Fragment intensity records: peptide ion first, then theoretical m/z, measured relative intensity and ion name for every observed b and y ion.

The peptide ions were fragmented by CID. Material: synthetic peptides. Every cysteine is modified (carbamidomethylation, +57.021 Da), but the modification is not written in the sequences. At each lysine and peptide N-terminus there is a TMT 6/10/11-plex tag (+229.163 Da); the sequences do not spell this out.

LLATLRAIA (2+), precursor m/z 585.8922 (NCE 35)
203.139 2 y2
414.769 3 y8 2+
430.277 5 y4
449.308 47 b6 2+
456.338 41 b2
484.826 62 b7 2+
527.375 99 b3
541.368 29 b8 2+
543.361 11 y5
628.423 48 b4
644.409 22 y6
715.446 60 y7
741.507 23 b5
828.530 100 y8
897.608 3 b6
968.645 4 b7

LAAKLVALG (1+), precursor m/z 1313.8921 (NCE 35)
485.328 2 b3
829.571 3 y6
842.586 31 b4
900.608 4 y7
955.670 46 b5
971.645 6 y8
1054.739 69 b6
1125.776 79 b7
1238.860 100 b8

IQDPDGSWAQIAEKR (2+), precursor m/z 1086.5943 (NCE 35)
343.254 5 b1
471.313 9 b2
532.377 16 y2
586.340 100 b3
661.419 3 y3
683.393 1 b4
687.888 34 y10 2+
732.457 7 y4
793.928 97 y12 2+
798.419 59 b5
845.541 5 y5
851.442 2 y13 2+
855.441 2 b6
915.471 2 y14 2+
942.473 2 b7
973.599 4 y6
999.538 6 b14 2+
1044.636 7 y7
1128.552 2 b8
1199.589 3 b9
1230.716 4 y8
1317.748 3 y9
1327.648 4 b10
1374.769 81 y10
1440.732 4 b11
1511.769 2 b12
1586.849 86 y12
1640.812 9 b13
1701.876 3 y13
1829.934 3 y14
1998.070 2 b14

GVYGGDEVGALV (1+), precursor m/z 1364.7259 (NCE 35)
386.260 2 b2
549.323 10 b3
606.345 6 b4
663.366 5 b5
778.393 79 b6
907.436 63 b7
979.473 2 y10
1006.504 61 b8
1063.526 38 b9
1134.563 94 b10
1247.647 100 b11

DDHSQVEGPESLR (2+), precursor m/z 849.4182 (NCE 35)
345.197 22 b1
375.235 15 y3
460.224 83 b2
504.278 2 y4
520.746 2 b7 2+
549.257 2 b8 2+
551.280 1 y10 2+
597.283 10 b3
597.783 4 b9 2+
601.330 7 y5
658.352 86 y6
662.304 3 b10 2+
677.323 3 y12 2+
684.315 9 b4
705.820 4 b11 2+
762.362 6 b12 2+
787.394 30 y7
812.374 21 b5
886.463 18 y8
911.442 20 b6
1014.521 9 y9
1040.485 65 b7
1097.506 8 b8
1101.553 24 y10
1194.559 1 b9
1238.612 100 y11
1323.601 11 b10
1353.639 26 y12
1410.633 1 b11
1523.718 5 b12

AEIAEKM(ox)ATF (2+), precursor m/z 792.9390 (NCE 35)
301.207 22 b1
430.250 75 b2
543.334 50 b3
550.839 92 b6 2+
578.318 6 y8 2+
614.371 53 b4
624.357 65 b7 2+
642.839 1 y9 2+
659.876 99 b8 2+
710.400 100 b9 2+
743.414 71 b5
842.464 36 y5
971.507 19 y6
1042.544 39 y7
1100.672 12 b6
1155.628 29 y8
1284.671 15 y9